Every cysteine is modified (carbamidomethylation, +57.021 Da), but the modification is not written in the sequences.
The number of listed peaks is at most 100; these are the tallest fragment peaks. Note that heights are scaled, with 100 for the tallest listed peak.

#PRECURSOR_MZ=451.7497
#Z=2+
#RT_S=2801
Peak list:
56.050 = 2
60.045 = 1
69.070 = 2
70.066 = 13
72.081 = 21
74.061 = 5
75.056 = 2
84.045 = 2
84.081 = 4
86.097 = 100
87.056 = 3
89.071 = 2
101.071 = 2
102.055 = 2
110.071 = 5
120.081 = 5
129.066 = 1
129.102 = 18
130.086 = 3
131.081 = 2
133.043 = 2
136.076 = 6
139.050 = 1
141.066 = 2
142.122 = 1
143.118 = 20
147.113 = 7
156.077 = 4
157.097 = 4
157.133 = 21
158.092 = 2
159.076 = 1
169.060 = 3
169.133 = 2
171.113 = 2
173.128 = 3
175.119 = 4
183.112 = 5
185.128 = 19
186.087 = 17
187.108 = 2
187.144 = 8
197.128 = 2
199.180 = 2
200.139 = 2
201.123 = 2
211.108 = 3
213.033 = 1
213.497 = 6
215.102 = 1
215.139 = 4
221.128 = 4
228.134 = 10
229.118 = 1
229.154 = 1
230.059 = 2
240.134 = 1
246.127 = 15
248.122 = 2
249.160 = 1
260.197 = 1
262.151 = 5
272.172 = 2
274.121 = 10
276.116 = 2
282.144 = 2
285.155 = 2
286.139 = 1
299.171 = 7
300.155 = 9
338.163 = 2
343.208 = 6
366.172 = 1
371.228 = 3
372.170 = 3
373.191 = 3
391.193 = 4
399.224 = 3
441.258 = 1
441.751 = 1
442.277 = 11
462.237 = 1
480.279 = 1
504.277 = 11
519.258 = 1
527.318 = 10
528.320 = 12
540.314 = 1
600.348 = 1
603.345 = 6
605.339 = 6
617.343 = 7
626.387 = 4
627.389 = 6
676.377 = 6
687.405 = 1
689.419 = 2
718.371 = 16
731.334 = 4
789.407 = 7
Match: IADVLESR (99%)
PTMs: none | Elemental formula: C38H67N11O14 | Calculated monoisotopic mass: 901.4869 Da | Precursor error: -2.3 ppm | Cleavages seen: 7 of 7 | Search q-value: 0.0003 | Source protein: cAMP-dependent protein kinase regulatory subunit (CNAG_00570, J9VH50) | Residues: 365-372 | Measured neutral mass: 901.485 Da | Order taken from the database: none
Labelled peaks: 60.045 [imm S] | 72.081 [imm V] | 84.045 [imm E-H2O] | 86.097 [imm L/I] | 102.055 [imm E] | 157.133 [a2] | 158.092 [y1-NH3] | 175.119 [y1] | 185.128 [b2] | 262.151 [y2] | 282.144 [b3-H2O] | 286.139 [internal ADV] | 300.155 [b3] | 371.228 [a4] | 391.193 [y3] | 399.224 [b4] | 504.277 [y4] | 603.345 [y5] | 718.371 [y6] | 789.407 [y7]

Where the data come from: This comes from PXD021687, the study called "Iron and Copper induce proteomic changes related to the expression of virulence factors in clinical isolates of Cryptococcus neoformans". The material is from Cryptococcus neoformans VNI. The study asks how combined iron and copper exposure changes the cytoplasmic proteome of two clinical isolates of Cryptococcus neoformans var. grubii VNI with high and low pathogenicity. Each isolate was grown in minimal medium with or without 50 µM iron plus 500 µM copper, in four biological replicates, and the conditions were compared by label-free quantitative proteomics. Sample conditions: strain: clinical isolate 2807 (VNI); material: cytoplasmic protein extract of yeast cells; medium: minimal medium. The sample was digested using trypsin. Data acquired on Q Exactive HF.